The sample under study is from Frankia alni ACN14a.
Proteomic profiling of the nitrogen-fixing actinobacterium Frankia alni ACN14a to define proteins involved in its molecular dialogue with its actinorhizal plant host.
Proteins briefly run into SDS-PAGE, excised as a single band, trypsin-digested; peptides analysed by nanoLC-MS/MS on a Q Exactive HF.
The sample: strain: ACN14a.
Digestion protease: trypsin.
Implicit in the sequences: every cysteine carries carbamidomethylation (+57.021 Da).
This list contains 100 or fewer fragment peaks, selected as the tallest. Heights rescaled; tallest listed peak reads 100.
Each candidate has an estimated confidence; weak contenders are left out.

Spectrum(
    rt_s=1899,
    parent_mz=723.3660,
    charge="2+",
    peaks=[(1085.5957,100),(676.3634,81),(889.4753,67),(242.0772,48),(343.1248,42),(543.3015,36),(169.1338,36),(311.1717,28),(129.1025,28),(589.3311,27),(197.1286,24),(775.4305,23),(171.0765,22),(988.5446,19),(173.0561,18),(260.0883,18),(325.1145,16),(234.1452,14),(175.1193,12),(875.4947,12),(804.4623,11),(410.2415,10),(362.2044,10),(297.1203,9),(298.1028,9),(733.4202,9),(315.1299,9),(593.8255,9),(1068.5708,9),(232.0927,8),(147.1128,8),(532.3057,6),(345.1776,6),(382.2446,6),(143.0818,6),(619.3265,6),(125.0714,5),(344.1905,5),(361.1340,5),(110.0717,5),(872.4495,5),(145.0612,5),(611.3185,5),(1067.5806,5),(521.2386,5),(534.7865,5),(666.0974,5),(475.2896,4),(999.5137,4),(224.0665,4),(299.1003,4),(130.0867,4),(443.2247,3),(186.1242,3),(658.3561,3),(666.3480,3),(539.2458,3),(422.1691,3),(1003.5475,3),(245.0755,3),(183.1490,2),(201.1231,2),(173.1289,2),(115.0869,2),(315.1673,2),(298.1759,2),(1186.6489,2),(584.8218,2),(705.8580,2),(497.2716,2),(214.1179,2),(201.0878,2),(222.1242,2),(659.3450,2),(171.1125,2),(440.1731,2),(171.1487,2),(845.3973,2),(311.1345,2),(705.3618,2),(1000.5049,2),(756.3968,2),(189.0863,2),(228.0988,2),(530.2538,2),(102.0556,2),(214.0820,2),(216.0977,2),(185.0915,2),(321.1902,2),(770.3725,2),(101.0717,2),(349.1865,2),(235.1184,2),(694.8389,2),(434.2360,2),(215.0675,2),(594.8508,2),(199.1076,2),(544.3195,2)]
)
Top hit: DGSTPVNVSGGLQSK - 0.99
PTMs: none
Explained intensity: 79%
Cleavages seen: 13 of 14
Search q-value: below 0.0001
Protein: Thiolase, lipid-transfer protein (FRAAL3848, Q0RJ24)
Protein positions: 331-345
Order not fixed by the main ion series: D1-G2
Assignments: 1085.5957 y11+, 676.3634 y7+, 889.4753 y9+, 242.0772 b3-H2O+, 343.1248 b4-H2O+, 543.3015 y11++, 169.1338 internal-PV-CO, 311.1717 internal-PVN, 129.1025 y1-H2O+, 589.3311 y6+, 197.1286 internal-PV, 775.4305 y8+, 171.0765 internal-ST-H2O, 988.5446 y10+, 173.0561 b2+, 260.0883 b3+, 234.1452 y2+, 410.2415 internal-PVNV, 362.2044 y3+, 593.8255 y12++, 1068.5708 y11-NH3+, 232.0927 a3+, 147.1128 y1+, 532.3057 y5+, 345.1776 y3-NH3+, 344.1905 y3-H2O+, 361.1340 b4+, 872.4495 y9-NH3+, 145.0612 a2+, 1067.5806 y11-H2O+, 534.7865 y11-NH3++, 475.2896 y4+, 130.0867 y1-NH3+, 186.1242 internal-VN-CO, 658.3561 y7-H2O+, 539.2458 b6-H2O+, 315.1673 internal-SGGL, 298.1759 internal-TPV, 1186.6489 y12+, 584.8218 y12-H2O++, 497.2716 internal-PVNVS, 214.1179 internal-VN, 171.1125 internal-GL, 189.0863 internal-ST, 216.0977 internal-QS, 770.3725 b8+, 101.0717 Imm-Q, 199.1076 internal-TP